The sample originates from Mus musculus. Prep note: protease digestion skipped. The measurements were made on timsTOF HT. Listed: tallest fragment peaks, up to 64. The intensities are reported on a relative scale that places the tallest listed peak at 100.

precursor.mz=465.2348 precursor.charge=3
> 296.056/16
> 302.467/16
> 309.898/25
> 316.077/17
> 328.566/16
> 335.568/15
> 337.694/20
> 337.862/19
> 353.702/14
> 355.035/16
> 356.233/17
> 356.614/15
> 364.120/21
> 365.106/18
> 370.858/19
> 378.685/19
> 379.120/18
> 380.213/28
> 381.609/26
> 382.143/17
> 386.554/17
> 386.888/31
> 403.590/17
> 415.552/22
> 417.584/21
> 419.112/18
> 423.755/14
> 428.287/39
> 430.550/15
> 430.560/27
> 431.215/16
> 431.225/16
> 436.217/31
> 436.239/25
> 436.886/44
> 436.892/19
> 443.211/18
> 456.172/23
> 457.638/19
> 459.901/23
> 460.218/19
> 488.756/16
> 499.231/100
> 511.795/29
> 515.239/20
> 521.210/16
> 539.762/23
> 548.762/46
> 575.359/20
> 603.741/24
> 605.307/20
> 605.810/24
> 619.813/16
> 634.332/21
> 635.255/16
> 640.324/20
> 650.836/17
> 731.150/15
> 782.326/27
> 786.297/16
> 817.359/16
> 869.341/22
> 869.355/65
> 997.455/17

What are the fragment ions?
365.106 is y3 +NEC | 521.210 is y4 +R | 635.255 is y5 +N | 782.326 is y6 +F | 869.355 is y7 +S | 997.455 is y8 +K | 499.231 is y8^2 | 548.762 is y9^2 +V | 605.307 is y10^2 +I | 539.762 is y9-18^2 | 428.287 is internal IVKS | 605.810 is y10^2 iso1

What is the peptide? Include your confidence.
1. SPIVKSFNRNEC [high]

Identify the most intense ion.
Ion: y8^2. m/z: 499.231. Corresponds to the last 8 residues (KSFNRNEC), charge 2+.